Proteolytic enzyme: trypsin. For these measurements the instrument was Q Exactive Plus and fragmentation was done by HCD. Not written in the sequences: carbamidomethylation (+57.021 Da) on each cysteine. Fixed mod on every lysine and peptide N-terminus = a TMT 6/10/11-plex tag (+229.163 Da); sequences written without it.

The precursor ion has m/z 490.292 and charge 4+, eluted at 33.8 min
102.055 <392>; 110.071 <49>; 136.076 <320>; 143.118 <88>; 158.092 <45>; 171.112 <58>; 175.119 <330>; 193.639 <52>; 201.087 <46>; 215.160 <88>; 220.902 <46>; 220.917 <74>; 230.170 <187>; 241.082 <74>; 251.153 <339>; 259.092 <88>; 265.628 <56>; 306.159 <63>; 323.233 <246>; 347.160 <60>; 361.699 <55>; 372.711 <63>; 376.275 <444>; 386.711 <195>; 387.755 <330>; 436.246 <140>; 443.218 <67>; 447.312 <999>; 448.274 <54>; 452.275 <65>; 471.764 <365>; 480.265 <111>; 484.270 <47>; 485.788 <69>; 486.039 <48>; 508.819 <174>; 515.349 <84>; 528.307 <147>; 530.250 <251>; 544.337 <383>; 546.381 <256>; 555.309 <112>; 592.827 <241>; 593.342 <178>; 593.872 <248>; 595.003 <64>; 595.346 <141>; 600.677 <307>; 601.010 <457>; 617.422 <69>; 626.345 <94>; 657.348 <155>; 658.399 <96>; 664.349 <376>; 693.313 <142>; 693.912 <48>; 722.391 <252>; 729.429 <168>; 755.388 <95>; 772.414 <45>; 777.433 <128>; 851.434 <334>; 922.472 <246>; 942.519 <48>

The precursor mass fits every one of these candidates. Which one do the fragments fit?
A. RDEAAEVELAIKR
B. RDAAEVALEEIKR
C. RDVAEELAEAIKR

Choice B, RDAAEVALEEIKR.

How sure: confident
What each peak is: imm E = 102.055, int(VA-CO) = 143.118, y1-NH3+ = 158.092, int(VA) = 171.112, y1+ = 175.119, b1++ = 193.639, int(AE) = 201.087, whole tag = 230.170, int(EE-H2O) = 241.082, b2++ = 251.153, int(EE) = 259.092, y3++ = 323.233, b5++ = 386.711, y4++ = 387.755, b6++ = 436.246, y5++ = 452.275, b7++ = 471.764, b2-NH3+ = 484.270, precursor-H2O++++ = 485.788, precursor-NH3++++ = 486.039, y6++ = 508.819, y2-NH3+ = 515.349, b8++ = 528.307, y7++ = 544.337, b3-NH3+ = 555.309, b9++ = 592.827, y8++ = 593.872, b12+++ = 595.346, b4-NH3+ = 626.345, b10++ = 657.348, y9++ = 658.399, y10++ = 693.912, y11++ = 729.429, b5-NH3+ = 755.388, b5+ = 772.414, b7+ = 942.519
Likely interfering peptide: YSIEEAVAK (3+), giving y1+ = 376.275, y2+ = 447.312, b2+ = 480.265, y3+ = 546.381, y4+ = 617.422, b4+ = 722.391, b5+ = 851.434, b6+ = 922.472